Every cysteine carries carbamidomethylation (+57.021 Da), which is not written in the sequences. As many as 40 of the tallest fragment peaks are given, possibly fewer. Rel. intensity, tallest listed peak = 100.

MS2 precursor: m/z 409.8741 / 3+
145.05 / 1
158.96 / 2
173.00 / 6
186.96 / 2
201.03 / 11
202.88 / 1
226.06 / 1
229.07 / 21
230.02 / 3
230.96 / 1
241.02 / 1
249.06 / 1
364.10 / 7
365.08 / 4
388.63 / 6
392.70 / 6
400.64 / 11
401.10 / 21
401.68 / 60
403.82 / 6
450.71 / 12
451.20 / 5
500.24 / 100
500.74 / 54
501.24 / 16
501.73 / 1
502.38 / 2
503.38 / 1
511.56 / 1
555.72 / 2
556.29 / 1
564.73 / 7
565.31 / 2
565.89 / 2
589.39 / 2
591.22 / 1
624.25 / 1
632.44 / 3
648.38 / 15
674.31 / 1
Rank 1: VEVSSTQHGQR (very high, 99%)
Formula: C49H82N18O19
Calculated mass: 1226.6004 Da
Explained intensity: 37%
Labelled peaks:
* 500.24 = y9 2+
* 229.07 = b2
* 450.71 = y8 2+
* 201.03 = a2
* 564.73 = y10 2+

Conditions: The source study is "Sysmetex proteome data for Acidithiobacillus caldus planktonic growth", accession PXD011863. The sample analysed here came from Acidithiobacillus caldus. Conditions of this sample: material: planktonic cells. Protein digestion was performed with trypsin. The instrument was LTQ Orbitrap Elite. Fragment masses are of low resolution, good to about 0.5 m/z.